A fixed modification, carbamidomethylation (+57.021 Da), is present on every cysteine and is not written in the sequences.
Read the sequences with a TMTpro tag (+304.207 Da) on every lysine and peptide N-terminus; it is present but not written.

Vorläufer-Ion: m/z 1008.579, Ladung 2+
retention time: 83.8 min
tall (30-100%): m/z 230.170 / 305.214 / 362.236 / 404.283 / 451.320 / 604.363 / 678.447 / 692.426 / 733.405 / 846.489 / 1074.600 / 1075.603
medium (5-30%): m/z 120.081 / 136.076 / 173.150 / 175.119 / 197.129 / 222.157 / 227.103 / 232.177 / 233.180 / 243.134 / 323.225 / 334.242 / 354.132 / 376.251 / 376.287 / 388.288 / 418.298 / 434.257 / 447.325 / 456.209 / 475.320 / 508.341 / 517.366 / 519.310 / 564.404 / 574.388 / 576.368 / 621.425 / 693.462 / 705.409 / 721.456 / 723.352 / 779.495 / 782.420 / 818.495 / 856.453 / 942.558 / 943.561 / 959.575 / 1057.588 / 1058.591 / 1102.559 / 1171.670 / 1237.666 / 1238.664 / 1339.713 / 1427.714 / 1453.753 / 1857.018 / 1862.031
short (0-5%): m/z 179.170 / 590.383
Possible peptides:
1. GLEELIDYTGGLK - almost certain
Chemical formula: C79[13C]14H152N16[15N]4O28
Monoisotopic mass: 2015.1436 Da
Intensity explained: 65%
Protein match: Required for meiotic nuclear division 5 homolog A (Rmnd5a, A0ABK0M194)
Location: 28-40
Precursor neutral mass: 2015.143 Da
Order not fixed by the main ion series: none
Assigned peaks:
Imm-Y	136.076
internal LE	243.134
tag ion	305.214
a1+	334.242
b1+	362.236
a2+	447.325
y1+	451.320
b2+	475.320
y2+	564.404
a3+	576.368
b3+	604.363
y3+	621.425
y4+	678.447
a4+	705.409
b4+	733.405
y5+	779.495
a5+	818.495
b5+	846.489
y6+	942.558
y6+ M+1	943.561
b6+	959.575
y7+	1057.588
y7+ M+1	1058.591
b7+	1074.600
b7+ M+1	1075.603
b8+	1237.666
b8+ M+1	1238.664

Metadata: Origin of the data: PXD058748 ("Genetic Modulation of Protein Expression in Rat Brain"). Sample from Rattus norvegicus. Conditions of this sample: material: whole brain. Protease for the digest: trypsin. The spectra come from Orbitrap Fusion, and fragmentation was by HCD.